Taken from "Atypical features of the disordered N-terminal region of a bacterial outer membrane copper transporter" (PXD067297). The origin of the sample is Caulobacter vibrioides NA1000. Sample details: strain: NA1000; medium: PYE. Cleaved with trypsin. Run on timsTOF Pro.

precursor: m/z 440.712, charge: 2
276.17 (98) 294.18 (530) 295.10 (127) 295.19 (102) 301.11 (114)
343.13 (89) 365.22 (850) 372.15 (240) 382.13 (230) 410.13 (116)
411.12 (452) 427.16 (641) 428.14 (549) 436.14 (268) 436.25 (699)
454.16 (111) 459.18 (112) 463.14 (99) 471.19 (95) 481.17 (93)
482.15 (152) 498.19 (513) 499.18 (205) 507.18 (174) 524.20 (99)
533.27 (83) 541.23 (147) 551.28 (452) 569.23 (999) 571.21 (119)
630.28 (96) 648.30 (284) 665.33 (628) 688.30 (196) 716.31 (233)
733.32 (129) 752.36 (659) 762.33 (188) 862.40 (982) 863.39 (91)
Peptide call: QSNDAAFK - 99%
Modifications: none | Chemical formula: C37H57N11O14 | Intensity explained: 63% | Source protein: SIMPL family protein (CCNA_02378, A0A0H3CAI1) | Residues: 32-39 | Species: Caulobacter vibrioides | Order not shown by the fragments: F7-K8
Explained peaks: {"y2-H2O+": 276.17, "y2+": 294.18, "internal NDA": 301.11, "y3+": 365.22, "internal NDAA": 372.15, "b4-H2O+": 427.16, "b4-NH3+": 428.14, "y4+": 436.25, "b5-H2O+": 498.19, "b5-NH3+": 499.18, "y5-H2O+": 533.27, "y5+": 551.28, "b6-H2O+": 569.23, "y6-NH3+": 648.30, "y6+": 665.33, "y7+": 752.36}